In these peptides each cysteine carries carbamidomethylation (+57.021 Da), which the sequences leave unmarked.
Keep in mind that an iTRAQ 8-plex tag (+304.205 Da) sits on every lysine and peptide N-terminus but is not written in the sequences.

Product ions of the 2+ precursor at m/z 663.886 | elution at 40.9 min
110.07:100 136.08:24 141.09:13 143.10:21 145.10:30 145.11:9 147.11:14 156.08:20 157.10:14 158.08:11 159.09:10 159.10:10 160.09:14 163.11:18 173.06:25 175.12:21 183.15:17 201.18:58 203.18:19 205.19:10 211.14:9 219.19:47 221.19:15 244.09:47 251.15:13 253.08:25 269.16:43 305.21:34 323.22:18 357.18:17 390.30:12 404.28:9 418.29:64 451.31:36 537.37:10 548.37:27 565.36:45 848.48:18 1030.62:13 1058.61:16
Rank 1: LTQGSGPIHL
Confidence: 50%
Neutral mass: 1325.757 Da
Annotated peaks: y2 (269.16), b1 (418.29), b6 (848.48), b8 (1058.61), y2-18 (251.15), a1 (390.30), a8 (1030.62), H immonium (110.07)

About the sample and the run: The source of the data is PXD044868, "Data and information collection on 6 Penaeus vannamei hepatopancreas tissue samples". The biological material was derived from Penaeus vannamei. Sample conditions: material: hepatopancreas; treatment: white spot syndrome virus infection; time: 12 h post infection. Digestion protease: trypsin. Analysis was carried out on Q Exactive HF.